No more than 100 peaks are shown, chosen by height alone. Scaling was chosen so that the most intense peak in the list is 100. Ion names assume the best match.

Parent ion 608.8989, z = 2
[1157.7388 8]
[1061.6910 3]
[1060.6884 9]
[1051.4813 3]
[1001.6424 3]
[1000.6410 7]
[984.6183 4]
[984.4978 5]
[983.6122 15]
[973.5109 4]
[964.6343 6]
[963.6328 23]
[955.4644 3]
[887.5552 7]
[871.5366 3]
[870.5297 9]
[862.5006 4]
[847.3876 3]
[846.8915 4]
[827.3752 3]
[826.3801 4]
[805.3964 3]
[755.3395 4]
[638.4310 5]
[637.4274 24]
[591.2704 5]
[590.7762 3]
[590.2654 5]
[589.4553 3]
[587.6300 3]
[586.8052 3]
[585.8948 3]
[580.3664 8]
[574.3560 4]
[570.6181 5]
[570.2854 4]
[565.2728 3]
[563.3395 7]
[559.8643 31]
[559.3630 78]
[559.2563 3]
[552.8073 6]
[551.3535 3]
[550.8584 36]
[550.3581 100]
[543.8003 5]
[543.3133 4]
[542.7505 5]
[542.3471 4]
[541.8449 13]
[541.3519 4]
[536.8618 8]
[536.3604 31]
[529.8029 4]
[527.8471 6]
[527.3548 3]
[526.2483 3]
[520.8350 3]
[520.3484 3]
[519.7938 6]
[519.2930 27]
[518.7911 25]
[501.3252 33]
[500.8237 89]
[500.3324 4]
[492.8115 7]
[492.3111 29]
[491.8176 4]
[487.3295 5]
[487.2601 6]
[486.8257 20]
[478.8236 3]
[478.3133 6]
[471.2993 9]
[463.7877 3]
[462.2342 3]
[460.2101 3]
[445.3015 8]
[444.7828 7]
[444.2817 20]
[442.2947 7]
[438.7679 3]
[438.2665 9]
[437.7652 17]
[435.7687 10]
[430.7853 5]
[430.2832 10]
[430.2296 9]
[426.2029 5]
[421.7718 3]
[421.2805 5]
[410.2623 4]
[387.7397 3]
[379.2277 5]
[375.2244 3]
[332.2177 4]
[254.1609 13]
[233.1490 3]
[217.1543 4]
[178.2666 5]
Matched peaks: 217.15 (y2 +VV), 637.43 (y6), 963.63 (y9 +RGL), 1060.69 (y10 +P), 254.16 (b2 +RP), 410.26 (b3 +R), 580.37 (b5 +GL), 387.74 (b7++ +PP), 887.56 (b8 +L), 444.28 (b8++), 1000.64 (b9 +L), 500.82 (b9++), 550.36 (b10++ +V), 563.34 (b5-NH3), 379.23 (b7-NH3++), 870.53 (b8-NH3), 435.77 (b8-NH3++), 983.61 (b9-NH3), 491.82 (b9-H2O++), 492.31 (b9-NH3++), 541.35 (b10-H2O++), 541.84 (b10-NH3++), 421.28 (internal-LPPL), 520.35 (internal-PPLLV), 444.78 (b8++ 13C), 492.81 (b9-NH3++ 13C), 501.33 (b9++ 13C), 542.35 (b10-NH3++ 13C), 550.86 (b10++ 13C), 638.43 (y6 13C), 871.54 (b8-NH3 13C), 964.63 (y9 13C), 984.62 (b9-NH3 13C), 1001.64 (b9 13C), 1061.69 (y10 13C)
Best candidate: RPRGLPPLLVV [very strong]
Modified residues: none | Formula: C57H101N17O12 | Precursor mass error: +1.4 ppm | Intensity explained: 52% | Backbone bonds with an ion: 8 of 10 | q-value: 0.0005 | Source protein: Tectonic-1 (TCTN1, Q2MV58) | Protein positions: 2-12 | Neutral mass: 1215.783 Da | Residues whose order the peaks leave open: G4-L5

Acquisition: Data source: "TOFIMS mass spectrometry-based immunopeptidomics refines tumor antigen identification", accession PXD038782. Organism(s): Homo sapiens. The sample: extract: HLA ligand immunoaffinity purification; method: Orbitrap Fusion Lumos DDA. The peptides were analyzed without enzymatic digestion. MS2 fragmentation method: CID.